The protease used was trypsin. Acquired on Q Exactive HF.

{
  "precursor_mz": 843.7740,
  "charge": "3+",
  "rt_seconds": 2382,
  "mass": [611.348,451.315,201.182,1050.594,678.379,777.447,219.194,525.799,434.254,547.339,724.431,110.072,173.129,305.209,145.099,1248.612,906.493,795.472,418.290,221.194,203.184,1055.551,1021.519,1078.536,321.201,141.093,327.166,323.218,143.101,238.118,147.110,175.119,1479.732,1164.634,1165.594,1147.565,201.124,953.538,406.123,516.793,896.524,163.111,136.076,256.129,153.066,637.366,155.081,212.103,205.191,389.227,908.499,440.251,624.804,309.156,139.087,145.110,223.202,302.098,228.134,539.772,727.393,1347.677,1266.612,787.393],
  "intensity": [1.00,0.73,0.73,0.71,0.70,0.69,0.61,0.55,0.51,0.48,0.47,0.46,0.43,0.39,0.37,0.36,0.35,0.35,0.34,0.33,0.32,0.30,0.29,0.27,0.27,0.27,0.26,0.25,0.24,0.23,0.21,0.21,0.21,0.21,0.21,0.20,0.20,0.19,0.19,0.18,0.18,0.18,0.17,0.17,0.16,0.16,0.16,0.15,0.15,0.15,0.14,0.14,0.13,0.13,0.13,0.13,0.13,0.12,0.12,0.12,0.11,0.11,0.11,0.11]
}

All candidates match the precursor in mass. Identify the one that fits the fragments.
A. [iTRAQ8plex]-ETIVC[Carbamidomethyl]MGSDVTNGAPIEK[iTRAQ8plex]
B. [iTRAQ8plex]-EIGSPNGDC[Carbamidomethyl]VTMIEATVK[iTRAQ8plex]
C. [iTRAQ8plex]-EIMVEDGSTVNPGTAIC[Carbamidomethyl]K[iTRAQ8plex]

[iTRAQ8plex]-EIMVEDGSTVNPGTAIC[Carbamidomethyl]K[iTRAQ8plex], listed as C. In terms of matched b and y ions, the counts are 3 for A, 3 for B and 18 for C.

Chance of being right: 99%
Annotated peaks: 451.315 (y1+), 611.348 (y2+), 724.431 (y3+), 795.472 (y4+), 896.524 (y5+), 953.538 (y6+), 1050.594 (y7+), 525.799 (y7++), 1164.634 (y8+), 434.254 (b1+), 547.339 (b2+), 678.379 (b3+), 777.447 (b4+), 906.493 (b5+), 1021.519 (b6+), 1078.536 (b7+), 1266.612 (b9+), 1479.732 (b11+), 440.251 (y5-NH3++), 516.793 (y7-H2O++), 1147.565 (b8-H2O+), 1248.612 (b9-H2O+), 1347.677 (b10-H2O+), 155.081 (int. PG), 173.129 (int. TV-CO), 201.124 (int. TV), 212.103 (int. NP), 238.118 (int. PGT-H2O), 256.129 (int. PGT), 302.098 (int. EDG), 327.166 (int. PGTA)